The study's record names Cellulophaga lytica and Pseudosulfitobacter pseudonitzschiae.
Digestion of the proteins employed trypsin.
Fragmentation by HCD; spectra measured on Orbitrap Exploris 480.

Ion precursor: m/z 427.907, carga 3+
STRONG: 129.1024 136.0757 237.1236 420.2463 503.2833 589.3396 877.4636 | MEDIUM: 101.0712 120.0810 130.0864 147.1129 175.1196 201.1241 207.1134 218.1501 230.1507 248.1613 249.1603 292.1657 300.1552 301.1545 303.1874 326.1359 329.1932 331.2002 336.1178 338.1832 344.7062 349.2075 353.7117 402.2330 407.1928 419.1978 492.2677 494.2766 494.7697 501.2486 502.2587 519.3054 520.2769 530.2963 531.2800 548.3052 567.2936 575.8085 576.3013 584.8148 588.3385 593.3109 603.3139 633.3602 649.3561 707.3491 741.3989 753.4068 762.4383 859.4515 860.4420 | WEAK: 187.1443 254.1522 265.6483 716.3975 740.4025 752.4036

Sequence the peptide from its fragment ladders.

Given a precursor m/z of 427.907 and a charge of 3+, the neutral mass equals 1280.699 Da.

With water plus a proton (19.018) as the starting point, the y ladder from the C-terminus reads:
y1 147.1129: +128.0951 = K
y2 248.1613: +101.0484 = T
y3 349.2075: +101.0462 = T
y4 420.2463: +71.0388 = A
y5 548.3052: +128.0589 = Q
y6 649.3561: +101.0509 = T
y7 762.4383: +113.0822 = L/I
y8 877.4636: +115.0253 = D
Difference between MH+ and the last y ion: 404.24 = residues not identified by this step

We read the b series from the N-terminus, starting from a proton (1.007):
b 520.2769: +519.2696 = residues not identified by this step
b 633.3602: +113.0833 = L/I

These singly charged ions give only part of the sequence: <gap 404.24>DLTQATTK. L stands for leucine or isoleucine, which have the same mass.

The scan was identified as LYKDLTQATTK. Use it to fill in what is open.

404.24 Da is LYK, whose residues add up to 404.242.
The whole peptide comes to 1280.698 Da, against 1280.699 measured.

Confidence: 0.99
What each peak is: y1-18 (129.1024) | immonium Y (136.0757) | y8 (877.4636) | y9^2 (503.2833) | y4 (420.2463) | y10^2 (584.8148) | y5-17 (531.2800) | a2 (249.1603) | y1 (147.1129) | y5 (548.3052) | y6 (649.3561) | y3 (349.2075) | y2 (248.1613) | y9-17^2 (494.7697) | immonium Q (101.0712) | y10-17^2 (576.3013) | internal YK (292.1657) | b4 (520.2769) | y1-17 (130.0864) | y7 (762.4383) | y8-17 (860.4420) | internal YKD (407.1928) | b5 (633.3602) | y5-18 (530.2963) | y8-18 (859.4515) | y2-18 (230.1507) | y3-18 (331.2002) | y4-18 (402.2330) | y10-18^2 (575.8085) | y9-18^2 (494.2766) | y5-18^2 (265.6483) | b6-18 (716.3975)